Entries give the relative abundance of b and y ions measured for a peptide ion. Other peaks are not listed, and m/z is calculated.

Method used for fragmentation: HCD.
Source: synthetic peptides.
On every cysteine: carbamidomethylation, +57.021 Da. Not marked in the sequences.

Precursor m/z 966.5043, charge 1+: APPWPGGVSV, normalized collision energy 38
118.086 1 y_1
169.097 90 b_2
205.118 27 y_2
266.150 60 b_3
304.187 2 y_3
361.208 1 y_4
418.230 3 y_5
452.229 23 b_4
515.282 100 y_6
549.282 2 b_5
701.362 12 y_7
762.393 2 b_8
798.414 7 y_8
895.467 34 y_9

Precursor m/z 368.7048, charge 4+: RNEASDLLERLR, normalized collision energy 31
175.119 33 y_1
200.601 1 b_3++
222.656 10 y_3++
271.151 40 b_2
279.635 1 b_5++
287.177 6 y_4++
288.203 6 y_2
343.719 27 y_5++
400.194 85 b_3
400.261 79 y_6++
444.304 2 y_3
457.775 34 y_7++
471.231 11 b_4
501.291 100 y_8++
536.809 10 y_9++
573.347 2 y_4
673.290 3 b_6
686.431 3 y_5

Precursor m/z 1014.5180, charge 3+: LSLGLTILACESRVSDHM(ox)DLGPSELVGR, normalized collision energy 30
175.119 24 y_1
201.123 40 b_2
232.140 13 y_2
371.229 46 b_4
444.293 13 y_4
484.313 15 b_5
585.361 19 b_6
663.827 19 y_12++
757.420 21 y_7
757.424 21 b_14++
814.442 54 y_8
892.441 9 y_16++
927.526 100 y_9
935.957 22 y_17++
1000.479 27 y_18++
1000.501 27 b_18++
1042.553 29 y_10
1058.014 10 b_19++
1080.494 39 y_19++
1116.013 95 y_20++
1172.555 85 y_21++
1189.588 11 y_11
1191.593 10 b_22++
1229.097 49 y_22++
1279.620 70 y_23++
1326.647 39 y_12
1336.163 9 y_24++
1364.673 30 y_25++
1464.731 12 y_27++

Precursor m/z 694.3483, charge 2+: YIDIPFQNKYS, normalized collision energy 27
106.050 1 y_1
269.113 5 y_2
277.155 25 b_2
392.182 100 b_3
397.208 3 y_3
442.219 7 y_7++
498.761 2 y_8++
505.266 9 b_4
511.251 5 y_4
602.318 1 b_5
639.310 4 y_5
641.827 1 b_10++
749.387 1 b_6
786.378 4 y_6
877.445 1 b_7
883.431 98 y_7
991.488 1 b_8
996.515 10 y_8
1111.542 27 y_9
1119.583 2 b_9
1224.626 2 y_10
1282.647 1 b_10

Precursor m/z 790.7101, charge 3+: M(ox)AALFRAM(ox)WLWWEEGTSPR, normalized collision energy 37
175.119 37 y_1
219.080 49 b_2
272.172 38 y_2
290.117 32 b_3
359.204 16 y_3
403.201 7 b_4
460.251 10 y_4
462.725 12 b_8++
517.273 79 y_5
646.315 68 y_6
706.370 15 b_6
775.358 92 y_7
777.408 7 b_7
924.443 28 b_8
961.437 100 y_8
1110.522 13 b_9
1147.517 80 y_9
1223.606 14 b_10
1260.601 8 y_10

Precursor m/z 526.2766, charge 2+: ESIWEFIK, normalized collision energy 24
147.113 22 y_1
217.082 8 b_2
260.197 8 y_2
330.166 2 b_3
361.697 16 y_5++
407.265 24 y_3
418.239 20 y_6++
461.755 1 y_7++
516.245 1 b_4
536.308 57 y_4
645.288 1 b_5
722.387 100 y_5
792.356 1 b_6
835.471 18 y_6
905.440 1 b_7
922.503 5 y_7

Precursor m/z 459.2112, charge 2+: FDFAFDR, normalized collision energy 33
175.119 77 y_1
263.103 34 b_2
437.214 49 y_3
508.251 49 y_4
655.320 100 y_5
770.347 62 y_6

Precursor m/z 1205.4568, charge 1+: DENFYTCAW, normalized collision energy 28
205.097 6 y_1
245.077 25 b_2
276.134 18 y_2
359.120 100 b_3
436.165 35 y_3
506.188 98 b_4
537.213 34 y_4
669.251 37 b_5
700.276 18 y_5
770.299 31 b_6
847.344 8 y_6
930.330 19 b_7
1001.367 18 b_8

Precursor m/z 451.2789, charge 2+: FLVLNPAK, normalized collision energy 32
147.113 7 y_1
218.150 5 y_2
261.160 34 b_2
315.203 76 y_3
360.228 3 b_3
429.246 22 y_4
473.312 1 b_4
542.330 38 y_5
587.355 1 b_5
641.398 100 y_6
754.482 19 y_7

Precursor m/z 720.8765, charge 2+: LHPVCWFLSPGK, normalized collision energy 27
147.113 2 y_1
251.150 75 b_2
301.187 7 y_3
388.219 5 y_4
501.303 2 y_5
595.805 17 y_10++
664.334 9 y_11++
834.451 2 y_7
940.450 1 b_7
994.482 4 y_8
1053.534 2 b_8
1093.550 2 y_9
1140.566 3 b_9
1190.603 100 y_10

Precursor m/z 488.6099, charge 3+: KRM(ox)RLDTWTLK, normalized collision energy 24
147.113 34 y_1
260.197 6 y_2
294.674 3 b_4++
408.729 23 b_6++
552.293 5 b_8++
590.313 3 y_9++
602.816 30 b_9++
648.372 10 y_5
659.358 100 b_10++
668.364 16 y_10++

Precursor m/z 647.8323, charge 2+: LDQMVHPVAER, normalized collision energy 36
175.119 26 y_1
229.118 14 b_2
354.693 13 y_6++
357.177 34 b_3
375.199 7 y_3
488.217 10 b_4
571.320 100 y_5
708.379 47 y_6
724.345 7 b_6
807.447 27 y_7
938.488 17 y_8
991.503 11 b_9
1066.546 7 y_9

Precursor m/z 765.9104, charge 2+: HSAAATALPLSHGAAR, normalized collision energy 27
175.119 6 y_1
225.098 41 b_2
296.135 11 b_3
367.172 21 b_4
374.215 6 y_4
438.210 27 b_5
511.274 6 y_5
539.257 16 b_6
598.306 5 y_6
610.294 22 b_7
653.865 6 y_14++
697.381 10 y_15++
723.378 53 b_8
808.442 100 y_8
921.526 29 y_9
992.564 26 y_10
1093.611 37 y_11
1164.648 23 y_12
1214.628 7 b_13
1235.686 19 y_13
1306.723 34 y_14
1393.755 14 y_15

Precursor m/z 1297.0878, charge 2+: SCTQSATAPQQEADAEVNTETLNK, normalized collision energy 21
261.156 8 y_2
475.287 12 y_4
477.176 5 b_4
564.208 6 b_5
604.330 5 y_5
635.245 6 b_6
705.378 8 y_6
736.293 15 b_7
807.330 57 b_8
819.421 16 y_7
918.489 10 y_8
1032.442 4 b_10
1047.532 8 y_9
1059.003 8 y_20++
1118.569 9 y_10
1160.500 5 b_11
1173.556 11 y_22++
1233.596 8 y_11
1289.543 8 b_12
1304.633 11 y_12
1360.580 5 b_13
1433.675 7 y_13
1475.607 7 b_14
1546.644 5 b_15
1561.734 4 y_14
1675.686 6 b_16
1774.755 9 b_17
1786.845 100 y_16
1857.882 21 y_17
1888.798 4 b_18
1958.930 9 y_18